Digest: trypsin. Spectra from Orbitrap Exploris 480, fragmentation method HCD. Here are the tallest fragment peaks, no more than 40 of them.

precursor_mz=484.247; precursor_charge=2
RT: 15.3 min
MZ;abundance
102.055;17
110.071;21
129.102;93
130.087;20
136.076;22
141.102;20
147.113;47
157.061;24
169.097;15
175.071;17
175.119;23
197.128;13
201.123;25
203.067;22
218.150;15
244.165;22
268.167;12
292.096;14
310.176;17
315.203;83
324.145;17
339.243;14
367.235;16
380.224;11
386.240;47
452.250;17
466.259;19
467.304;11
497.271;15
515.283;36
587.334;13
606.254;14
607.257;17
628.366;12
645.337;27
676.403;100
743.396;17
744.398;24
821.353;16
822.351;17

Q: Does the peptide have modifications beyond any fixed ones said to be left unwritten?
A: Yes, the peptide has oxidation on M3.

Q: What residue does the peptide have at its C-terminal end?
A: K, that is, lysine.

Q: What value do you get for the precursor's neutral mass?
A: Applying (m/z − 1.00728) × 2 yields 966.479 Da.

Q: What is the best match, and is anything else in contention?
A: SGM[Oxidation]PLGVYK
Certainty: good, 90%

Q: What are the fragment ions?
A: y1-H2O+ 129.102, y1-NH3+ 130.087, imm Y 136.076, y1+ 147.113, int(PLG) 268.167, b3+ 292.096, y2+ 310.176, int(PLGV) 367.235, precursor-CH4SO++ 452.250, y6+ 676.403
Probable second peptide in the scan: SDCKTAVDLEAPAK, charge 3, m/z 483.24; its peaks: b2+ 203.067, y2+ 218.150, y3+ 315.203, y4+ 386.240, y5+ 515.283, b6+ 606.254, y6+ 628.366, y7+ 743.396